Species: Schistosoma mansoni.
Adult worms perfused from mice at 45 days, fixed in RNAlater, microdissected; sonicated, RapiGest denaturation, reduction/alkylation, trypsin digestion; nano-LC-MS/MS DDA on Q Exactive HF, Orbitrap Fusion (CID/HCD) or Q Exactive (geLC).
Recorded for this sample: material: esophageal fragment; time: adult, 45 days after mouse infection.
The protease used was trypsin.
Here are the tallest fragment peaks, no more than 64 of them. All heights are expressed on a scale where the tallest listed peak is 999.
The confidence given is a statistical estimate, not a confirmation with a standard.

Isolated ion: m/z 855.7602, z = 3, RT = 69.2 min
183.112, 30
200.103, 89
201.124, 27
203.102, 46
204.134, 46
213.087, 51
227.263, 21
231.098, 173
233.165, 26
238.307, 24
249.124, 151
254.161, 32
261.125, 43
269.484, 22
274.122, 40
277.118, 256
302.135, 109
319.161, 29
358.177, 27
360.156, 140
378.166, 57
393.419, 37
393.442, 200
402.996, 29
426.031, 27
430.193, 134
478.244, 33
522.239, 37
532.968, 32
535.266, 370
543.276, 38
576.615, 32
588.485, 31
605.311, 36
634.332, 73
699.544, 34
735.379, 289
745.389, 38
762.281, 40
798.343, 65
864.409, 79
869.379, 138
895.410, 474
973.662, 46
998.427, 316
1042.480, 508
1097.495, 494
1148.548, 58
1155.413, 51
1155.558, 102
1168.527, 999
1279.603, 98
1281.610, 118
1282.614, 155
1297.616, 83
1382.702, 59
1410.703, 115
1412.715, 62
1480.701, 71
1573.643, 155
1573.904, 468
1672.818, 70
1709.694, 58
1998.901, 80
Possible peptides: {"FETVYPRPYGSILFC[+57.0215]TVGTMAR": "very strong"}
PTMs: carbamidomethylation on C15
Chemical formula: C117H177N29O32S2
Bond coverage: 12 of 21
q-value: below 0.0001
Source protein: RNA helicase (G4V825)
Protein positions: 452-473
Species: Schistosoma mansoni
Measured neutral mass: 2564.259 Da
Order not shown by the fragments: F1-E2, V4-R7, P8-Y9, G10-S11, T19-R22
Peak identities:
183.112, 30 [?]
200.103, 89 [?]
201.124, 27 [?]
203.102, 46 [?]
204.134, 46 [?]
213.087, 51 [?]
227.263, 21 [?]
231.098, 173 [?]
233.165, 26 [?]
238.307, 24 [?]
249.124, 151 [a2]
254.161, 32 [?]
261.125, 43 [?]
269.484, 22 [?]
274.122, 40 [?]
277.118, 256 [b2]
302.135, 109 [?]
319.161, 29 [?]
358.177, 27 [?]
360.156, 140 [b3-18]
378.166, 57 [b3]
393.419, 37 [?]
393.442, 200 [?]
402.996, 29 [?]
426.031, 27 [?]
430.193, 134 [?]
478.244, 33 [y4]
522.239, 37 [int. LFC[+57.0215]T]
532.968, 32 [?]
535.266, 370 [y5]
543.276, 38 [?]
576.615, 32 [?]
588.485, 31 [?]
605.311, 36 [?]
634.332, 73 [y6]
699.544, 34 [?]
735.379, 289 [y7]
745.389, 38 [?]
762.281, 40 [?]
798.343, 65 [?]
864.409, 79 [?]
869.379, 138 [?]
895.410, 474 [y8]
973.662, 46 [?]
998.427, 316 [?]
1042.480, 508 [y9]
1097.495, 494 [?]
1148.548, 58 [?]
1155.413, 51 [?]
1155.558, 102 [y10]
1168.527, 999 [?]
1279.603, 98 [b11-18]
1281.610, 118 [?]
1282.614, 155 [?]
1297.616, 83 [b11]
1382.702, 59 [a12]
1410.703, 115 [b12]
1412.715, 62 [y13]
1480.701, 71 [?]
1573.643, 155 [?]
1573.904, 468 [?]
1672.818, 70 [y15]
1709.694, 58 [?]
1998.901, 80 [?]
Likely co-fragmented peptide: TEAQIAVEAFEEMSR, 2+, precursor 855.90. Ions: 231.098 -> b2 | 302.135 -> b3 | 430.193 -> b4 | 543.276 -> b5 | 798.343 -> y6 | 869.379 -> y7 | 998.427 -> y8 | 1097.495 -> y9 | 1168.527 -> y10 | 1281.610 -> y11 | 1480.701 -> y13